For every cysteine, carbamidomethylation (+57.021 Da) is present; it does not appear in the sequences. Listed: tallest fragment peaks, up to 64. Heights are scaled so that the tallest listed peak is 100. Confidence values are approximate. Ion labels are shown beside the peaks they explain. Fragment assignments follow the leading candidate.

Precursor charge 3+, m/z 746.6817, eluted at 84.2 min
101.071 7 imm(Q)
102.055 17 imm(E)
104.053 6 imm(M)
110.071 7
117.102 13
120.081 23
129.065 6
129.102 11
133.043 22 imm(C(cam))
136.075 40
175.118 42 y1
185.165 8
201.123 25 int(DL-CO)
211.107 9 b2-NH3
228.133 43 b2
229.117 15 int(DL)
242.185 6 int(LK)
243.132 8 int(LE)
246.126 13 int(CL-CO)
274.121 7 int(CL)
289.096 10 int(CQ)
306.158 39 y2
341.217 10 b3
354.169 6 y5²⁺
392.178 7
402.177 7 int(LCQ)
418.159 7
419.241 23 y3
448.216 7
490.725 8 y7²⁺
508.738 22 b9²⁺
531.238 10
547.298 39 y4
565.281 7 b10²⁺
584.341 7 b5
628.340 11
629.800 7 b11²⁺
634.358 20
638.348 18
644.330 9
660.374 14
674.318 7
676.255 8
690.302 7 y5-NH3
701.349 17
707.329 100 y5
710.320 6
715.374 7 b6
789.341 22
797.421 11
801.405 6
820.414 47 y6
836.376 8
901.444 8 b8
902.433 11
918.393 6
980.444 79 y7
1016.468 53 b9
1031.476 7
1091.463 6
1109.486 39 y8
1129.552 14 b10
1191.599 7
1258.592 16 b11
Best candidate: VQLKDMGEDLECLCQIMR
Assignment confidence: near certain
Not ruled out: none close
Calculated monoisotopic mass: 2237.0313 Da
Share of listed intensity explained: 70%
Backbone bonds with an ion: 14 of 17
Source protein: Eukaryotic translation initiation factor 4 gamma 2 (EIF4G2, P78344)
Neutral mass: 2237.023 Da
Order taken from the database: V1-Q2, K4-D5, G7-E8

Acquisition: Species: Homo sapiens. Sample details: extract: whole proteome; method: triplex SILAC (light/medium/heavy), basic reversed-phase fractionation, Q Exactive; silac mix: light lenalidomide 1 uM, medium lenalidomide 10 uM, heavy DMSO; fraction: 12. The proteins underwent trypsin digestion. Fragmentation = HCD.